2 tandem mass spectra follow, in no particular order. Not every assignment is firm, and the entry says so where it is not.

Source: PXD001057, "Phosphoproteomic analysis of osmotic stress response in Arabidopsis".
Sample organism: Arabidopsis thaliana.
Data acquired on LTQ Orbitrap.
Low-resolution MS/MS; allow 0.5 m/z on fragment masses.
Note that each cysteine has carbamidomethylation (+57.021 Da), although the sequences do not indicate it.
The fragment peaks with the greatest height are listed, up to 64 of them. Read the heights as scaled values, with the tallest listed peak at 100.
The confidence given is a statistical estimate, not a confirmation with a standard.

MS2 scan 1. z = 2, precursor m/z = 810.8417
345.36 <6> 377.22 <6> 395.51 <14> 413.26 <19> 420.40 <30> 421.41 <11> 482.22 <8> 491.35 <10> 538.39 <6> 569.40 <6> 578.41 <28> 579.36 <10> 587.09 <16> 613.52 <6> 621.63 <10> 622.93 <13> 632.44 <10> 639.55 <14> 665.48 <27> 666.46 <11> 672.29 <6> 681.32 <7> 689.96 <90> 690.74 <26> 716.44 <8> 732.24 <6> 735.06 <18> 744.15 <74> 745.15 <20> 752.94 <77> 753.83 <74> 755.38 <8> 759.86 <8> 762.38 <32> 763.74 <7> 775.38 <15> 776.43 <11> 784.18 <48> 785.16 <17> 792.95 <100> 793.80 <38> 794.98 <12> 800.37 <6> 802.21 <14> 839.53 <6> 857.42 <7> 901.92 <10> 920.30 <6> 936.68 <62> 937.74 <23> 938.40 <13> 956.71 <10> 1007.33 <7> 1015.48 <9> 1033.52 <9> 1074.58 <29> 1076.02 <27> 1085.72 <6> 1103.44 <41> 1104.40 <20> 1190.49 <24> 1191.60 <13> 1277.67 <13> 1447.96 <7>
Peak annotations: 420.40: y4+; 491.35: y5+; 578.41: y6+; 665.48: y7+; 839.53: y9+; 936.68: y10+; 1103.44: y11+; 1190.49: y12+; 1277.67: y13+; 639.55: y13++; 689.96: y14++; 956.71: b9+; 1085.72: y11-H2O+; 413.26: b4-H2O+; 938.40: b9-H2O+; 1015.48: a10+; 802.21: prec-H2O++; 421.41: y4+ 13C; 579.36: y6+ 13C; 666.46: y7+ 13C; 937.74: y10+ 13C; 1104.40: y11+ 13C; 1191.60: y12+ 13C
Plausible peptides:
1) ELTSSS[Phospho]PSSSSASASR	0.85
2) ELTSS[Phospho]SPSSSSASASR	0.10
Calculated mass: 1619.6676 Da
Protein's organism: Arabidopsis thaliana
Stretches of unproven order: E1-L2, S13-R16

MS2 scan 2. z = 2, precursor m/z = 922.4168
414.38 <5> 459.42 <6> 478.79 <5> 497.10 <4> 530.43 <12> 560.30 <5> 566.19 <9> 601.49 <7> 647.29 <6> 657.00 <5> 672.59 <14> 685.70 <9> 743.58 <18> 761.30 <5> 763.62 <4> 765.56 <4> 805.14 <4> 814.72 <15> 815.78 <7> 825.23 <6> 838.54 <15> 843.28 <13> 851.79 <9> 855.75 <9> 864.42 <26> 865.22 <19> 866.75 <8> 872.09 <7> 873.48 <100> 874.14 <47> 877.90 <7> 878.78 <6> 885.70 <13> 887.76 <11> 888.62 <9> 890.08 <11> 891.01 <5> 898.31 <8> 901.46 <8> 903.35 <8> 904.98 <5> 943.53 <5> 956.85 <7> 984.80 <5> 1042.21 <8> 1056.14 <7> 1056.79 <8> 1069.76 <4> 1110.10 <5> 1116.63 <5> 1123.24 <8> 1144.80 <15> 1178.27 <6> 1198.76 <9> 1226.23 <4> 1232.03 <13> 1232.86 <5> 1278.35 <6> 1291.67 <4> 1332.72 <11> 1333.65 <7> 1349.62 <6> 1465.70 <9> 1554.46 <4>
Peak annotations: 459.42: y5+; 530.43: y6+; 601.49: y7+; 672.59: y8+; 743.58: y9+; 814.72: y10+; 885.70: y11+; 956.85: y12+; 1144.80: y14+; 1232.03: y15+; 1332.72: y16+; 872.09: y20++; 414.38: b5-H3PO4+; 873.48: prec-H3PO4++; 815.78: y10+ 13C; 1232.86: y15+ 13C; 1333.65: y16+ 13C
Plausible peptides:
1) TS[Phospho]DGATSTSAAAAAAAAAAAR	0.60
2) T[Phospho]SDGATSTSAAAAAAAAAAAR	0.35
Protein's organism: Arabidopsis thaliana